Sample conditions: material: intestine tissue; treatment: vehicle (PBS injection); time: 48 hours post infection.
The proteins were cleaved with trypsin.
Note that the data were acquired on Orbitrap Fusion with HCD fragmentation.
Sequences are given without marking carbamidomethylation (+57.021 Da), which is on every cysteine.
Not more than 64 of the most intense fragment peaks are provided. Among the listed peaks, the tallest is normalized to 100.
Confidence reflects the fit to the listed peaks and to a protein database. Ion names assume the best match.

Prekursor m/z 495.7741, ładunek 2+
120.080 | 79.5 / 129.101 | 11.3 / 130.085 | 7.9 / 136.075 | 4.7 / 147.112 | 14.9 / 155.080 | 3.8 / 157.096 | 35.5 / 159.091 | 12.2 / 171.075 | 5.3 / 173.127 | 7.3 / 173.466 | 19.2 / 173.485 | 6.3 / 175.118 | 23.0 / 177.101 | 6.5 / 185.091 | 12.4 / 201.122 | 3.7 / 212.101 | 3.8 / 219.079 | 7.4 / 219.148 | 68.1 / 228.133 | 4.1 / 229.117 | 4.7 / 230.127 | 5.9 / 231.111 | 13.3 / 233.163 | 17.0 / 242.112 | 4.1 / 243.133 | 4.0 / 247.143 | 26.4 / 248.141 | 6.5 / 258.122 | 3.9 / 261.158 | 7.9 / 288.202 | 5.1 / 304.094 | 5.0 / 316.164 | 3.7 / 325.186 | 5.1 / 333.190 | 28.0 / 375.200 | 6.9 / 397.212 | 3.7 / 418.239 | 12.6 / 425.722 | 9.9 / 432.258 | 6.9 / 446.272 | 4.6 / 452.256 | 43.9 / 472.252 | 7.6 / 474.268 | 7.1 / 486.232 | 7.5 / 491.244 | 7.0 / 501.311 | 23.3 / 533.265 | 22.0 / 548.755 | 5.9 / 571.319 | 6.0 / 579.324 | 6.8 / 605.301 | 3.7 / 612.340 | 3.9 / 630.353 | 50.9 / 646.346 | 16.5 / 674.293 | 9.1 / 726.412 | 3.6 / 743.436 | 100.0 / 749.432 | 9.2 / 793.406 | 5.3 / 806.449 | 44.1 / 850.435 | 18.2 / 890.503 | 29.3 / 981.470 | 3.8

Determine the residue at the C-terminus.
Lysine, K.

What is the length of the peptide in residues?
It has 9 residues.

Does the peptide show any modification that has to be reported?
No, nothing to report.

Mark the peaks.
{"y1+": 147.112, "y2+": 333.190, "y3+": 432.258, "y4+": 579.324, "y6+": 749.432, "y7+": 806.449, "y8++": 452.256, "b2+": 185.091, "b3+": 242.112, "y1-H2O+": 129.101, "y1-NH3+": 130.085, "y2-NH3+": 316.164, "a2+": 157.096, "internal PGG": 212.101, "internal GGL": 228.133, "internal PGGL": 325.186, "internal GGLF": 375.200, "internal PGGLF": 472.252, "internal PGGLFV": 571.319, "immonium F": 120.080, "immonium W": 159.091}

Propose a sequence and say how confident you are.
SPGGLFVWK [0.99]
Probably co-isolated: VFLENVIR/2 at m/z 495.29, with y1+ 175.118, b2+ 247.143, y2+ 288.202, y4+ 501.311, y5+ 630.353, y6+ 743.436, y7+ 890.503